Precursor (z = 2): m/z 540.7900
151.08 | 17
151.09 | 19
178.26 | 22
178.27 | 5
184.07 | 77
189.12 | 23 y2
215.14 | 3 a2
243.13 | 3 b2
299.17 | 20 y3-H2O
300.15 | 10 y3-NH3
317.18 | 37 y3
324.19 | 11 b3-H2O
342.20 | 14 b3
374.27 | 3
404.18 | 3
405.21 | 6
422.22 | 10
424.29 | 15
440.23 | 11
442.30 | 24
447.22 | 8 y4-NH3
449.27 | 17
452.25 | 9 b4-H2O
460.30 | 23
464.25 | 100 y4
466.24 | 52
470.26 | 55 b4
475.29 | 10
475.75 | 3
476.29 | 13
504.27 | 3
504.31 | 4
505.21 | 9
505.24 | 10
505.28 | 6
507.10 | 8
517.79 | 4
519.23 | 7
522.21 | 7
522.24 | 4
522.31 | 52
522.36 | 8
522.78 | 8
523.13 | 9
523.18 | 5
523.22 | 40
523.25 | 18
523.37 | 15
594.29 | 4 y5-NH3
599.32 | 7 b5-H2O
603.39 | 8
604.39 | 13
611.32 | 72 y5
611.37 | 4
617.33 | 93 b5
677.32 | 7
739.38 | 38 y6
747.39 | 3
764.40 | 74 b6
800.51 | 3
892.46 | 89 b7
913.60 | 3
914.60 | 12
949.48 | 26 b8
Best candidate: EIVQFFQGL
Certainty: 99%
Alternative assignments: none found
Modified residues: none
Formula: C52H77N11O14
Theoretical neutral mass: 1079.5651 Da
Precursor mass error: +0.3 ppm
Explained intensity: 54%
Cleavages seen: 7 of 8
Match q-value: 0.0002
Protein match: Heterogeneous nuclear ribonucleoprotein H3 (HNRNPH3, P31942)
Position in protein: 31-39
Protein's organism: Homo sapiens
Neutral mass: 1079.565 Da

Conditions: Sample source (organism): Homo sapiens. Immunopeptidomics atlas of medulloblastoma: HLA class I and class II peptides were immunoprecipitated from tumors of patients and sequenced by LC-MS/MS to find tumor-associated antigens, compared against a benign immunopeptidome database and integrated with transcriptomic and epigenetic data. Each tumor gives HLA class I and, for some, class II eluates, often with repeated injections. Experimental condition: material: brain tumor tissue; clinical group: medulloblastoma; extract: HLA class I immunoprecipitation (W6/32). Peptides analyzed as is, no protease digest. Run on Orbitrap Fusion Lumos, fragmented with CID.